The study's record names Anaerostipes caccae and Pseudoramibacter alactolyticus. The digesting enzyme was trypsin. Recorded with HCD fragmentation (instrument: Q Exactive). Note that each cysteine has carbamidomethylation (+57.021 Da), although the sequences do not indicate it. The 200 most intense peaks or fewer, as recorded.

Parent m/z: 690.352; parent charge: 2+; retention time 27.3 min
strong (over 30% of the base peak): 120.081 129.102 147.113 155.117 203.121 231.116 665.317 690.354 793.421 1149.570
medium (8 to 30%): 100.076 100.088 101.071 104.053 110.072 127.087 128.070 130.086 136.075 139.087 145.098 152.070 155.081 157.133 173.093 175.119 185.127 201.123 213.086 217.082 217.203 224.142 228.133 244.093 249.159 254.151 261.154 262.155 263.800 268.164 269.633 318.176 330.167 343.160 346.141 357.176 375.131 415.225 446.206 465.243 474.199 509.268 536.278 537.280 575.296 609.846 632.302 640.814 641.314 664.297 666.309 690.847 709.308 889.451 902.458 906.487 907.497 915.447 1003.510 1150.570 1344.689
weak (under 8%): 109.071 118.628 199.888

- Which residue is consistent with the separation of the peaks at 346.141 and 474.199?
  The match is glutamine (Q): gap 128.058, residue mass 128.059.

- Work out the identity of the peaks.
  m/z 147.11: y1
m/z 261.15: y2
m/z 318.18: y3
m/z 465.24: y4
m/z 536.28: y5
m/z 665.32: y6
m/z 793.42: y7
m/z 906.49: y8
m/z 1149.57: y10
m/z 575.30: y10 2+
m/z 640.81: y11 2+
m/z 231.12: b2
m/z 346.14: b3
m/z 474.20: b4
m/z 915.45: b8
m/z 129.10: y1-H2O
m/z 130.09: y1-NH3
m/z 509.27: y9-NH3 2+
m/z 632.30: y11-NH3 2+
m/z 203.12: a2
m/z 446.21: a4
m/z 244.09: internal DQ
m/z 357.18: internal DQL
m/z 375.13: internal MDQ
m/z 101.07: Q immonium
m/z 104.05: M immonium
m/z 120.08: F immonium
m/z 537.28: y5 iso1
m/z 641.31: y11 2+ iso1
m/z 907.50: y8 iso1
m/z 1150.57: y10 iso1

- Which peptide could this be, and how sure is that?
  VMDQLKEAFGNK
Certainty: very high

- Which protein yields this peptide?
  Elongation factor G (fusA, E6MJ20, Pseudoramibacter alactolyticus), residues 146 to 157.